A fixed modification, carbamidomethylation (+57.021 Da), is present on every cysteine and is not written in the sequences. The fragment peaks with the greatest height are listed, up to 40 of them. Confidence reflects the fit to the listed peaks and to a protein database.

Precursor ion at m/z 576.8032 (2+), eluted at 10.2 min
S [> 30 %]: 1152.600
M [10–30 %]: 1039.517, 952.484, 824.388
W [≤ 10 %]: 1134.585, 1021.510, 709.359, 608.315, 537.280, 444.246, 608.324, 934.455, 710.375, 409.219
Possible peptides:
#1 ISKDTAQSFR: confident
Modified residues: none
Precursor error: -1.4 ppm
Intensity explained: 93%
Backbone bonds with an ion: 7 of 9
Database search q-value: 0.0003
Precursor neutral mass: 1151.592 Da
Order not shown by the fragments: S8-R10
Identified fragments: 409.219 is y3 | 537.280 is y4 | 608.315 is y5 | 709.359 is y6 | 824.388 is y7 | 952.484 is y8 | 1039.517 is y9 | 444.246 is b4 | 1021.510 is y9-H2O | 1152.600 is precursor

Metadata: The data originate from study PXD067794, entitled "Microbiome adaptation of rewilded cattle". The sample was obtained from Bos taurus. Experimental condition: material: feces; setting: rewilded free-ranging herd, forest and coastal foraging; extract: microbial cell protein, in-gel tryptic digest. The enzyme used for digestion was trypsin. Mass spectrometer: timsTOF Pro.